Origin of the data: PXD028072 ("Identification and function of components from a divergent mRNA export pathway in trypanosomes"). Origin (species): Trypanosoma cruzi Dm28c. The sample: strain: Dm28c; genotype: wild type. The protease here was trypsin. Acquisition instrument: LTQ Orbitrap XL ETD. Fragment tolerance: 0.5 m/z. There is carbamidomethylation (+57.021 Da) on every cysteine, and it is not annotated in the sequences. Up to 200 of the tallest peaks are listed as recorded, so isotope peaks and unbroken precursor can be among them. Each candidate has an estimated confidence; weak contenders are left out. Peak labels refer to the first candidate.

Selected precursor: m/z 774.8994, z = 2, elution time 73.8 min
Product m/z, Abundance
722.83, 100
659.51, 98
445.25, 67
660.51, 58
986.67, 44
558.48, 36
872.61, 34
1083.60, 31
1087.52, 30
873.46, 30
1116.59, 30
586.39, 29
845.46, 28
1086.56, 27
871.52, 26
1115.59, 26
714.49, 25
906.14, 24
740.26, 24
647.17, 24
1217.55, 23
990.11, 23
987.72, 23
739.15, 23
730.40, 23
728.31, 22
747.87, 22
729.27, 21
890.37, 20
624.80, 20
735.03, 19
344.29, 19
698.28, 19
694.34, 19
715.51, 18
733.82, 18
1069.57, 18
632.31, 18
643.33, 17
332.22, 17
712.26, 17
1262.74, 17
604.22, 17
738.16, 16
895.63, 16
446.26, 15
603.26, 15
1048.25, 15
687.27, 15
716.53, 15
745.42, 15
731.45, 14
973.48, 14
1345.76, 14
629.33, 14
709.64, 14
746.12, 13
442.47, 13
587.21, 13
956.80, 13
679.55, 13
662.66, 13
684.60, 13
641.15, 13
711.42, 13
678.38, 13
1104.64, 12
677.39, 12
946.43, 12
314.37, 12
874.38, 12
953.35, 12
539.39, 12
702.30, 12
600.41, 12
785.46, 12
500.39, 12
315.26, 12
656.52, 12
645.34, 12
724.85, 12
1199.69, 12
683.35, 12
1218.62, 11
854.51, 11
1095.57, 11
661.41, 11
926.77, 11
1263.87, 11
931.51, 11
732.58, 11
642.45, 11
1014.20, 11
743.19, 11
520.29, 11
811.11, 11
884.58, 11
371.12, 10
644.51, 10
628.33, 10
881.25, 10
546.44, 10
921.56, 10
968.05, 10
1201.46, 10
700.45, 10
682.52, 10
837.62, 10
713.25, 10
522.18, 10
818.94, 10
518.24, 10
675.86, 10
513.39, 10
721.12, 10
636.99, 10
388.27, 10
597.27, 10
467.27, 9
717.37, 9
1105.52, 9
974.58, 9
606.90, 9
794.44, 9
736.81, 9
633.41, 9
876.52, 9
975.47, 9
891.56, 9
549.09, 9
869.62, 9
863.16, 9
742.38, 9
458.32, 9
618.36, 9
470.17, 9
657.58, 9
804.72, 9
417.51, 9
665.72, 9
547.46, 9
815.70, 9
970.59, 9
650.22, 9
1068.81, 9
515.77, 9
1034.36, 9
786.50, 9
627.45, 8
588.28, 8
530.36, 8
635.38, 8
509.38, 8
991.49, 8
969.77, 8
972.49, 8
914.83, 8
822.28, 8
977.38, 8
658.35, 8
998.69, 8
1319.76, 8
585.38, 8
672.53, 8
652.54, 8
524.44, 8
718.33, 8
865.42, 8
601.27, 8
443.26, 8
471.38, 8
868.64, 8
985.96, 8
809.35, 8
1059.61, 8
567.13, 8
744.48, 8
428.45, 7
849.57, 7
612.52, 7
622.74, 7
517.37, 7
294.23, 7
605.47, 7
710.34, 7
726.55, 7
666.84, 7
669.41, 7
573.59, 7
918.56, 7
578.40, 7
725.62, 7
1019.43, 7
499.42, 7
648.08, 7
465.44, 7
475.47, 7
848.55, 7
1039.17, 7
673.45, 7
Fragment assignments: 332.22 y3, 445.25 y4, 659.51 y6, 871.52 y8, 986.67 y9, 1115.59 y10, 1262.74 y11, 1319.76 y12, 890.37 b8, 991.49 b9, 1217.55 b11, 1087.52 b10-NH3, 650.22 a6, 558.48 y5 or y10²⁺, 446.26 y4 iso1, 891.56 b8 iso1, 987.72 y9 iso1, 1218.62 b11 iso1, 1263.87 y11 iso1
Call: DNGFEDVITIIQGK
Confidence: very high
Modified residues: none | Source protein: type I protein arginine methyltransferase (TCDM_04976, V5BF38) | Organism: Trypanosoma cruzi | Measured neutral mass: 1547.784 Da | Stretches of unproven order: D1-N2, V7-I8, Q12-K14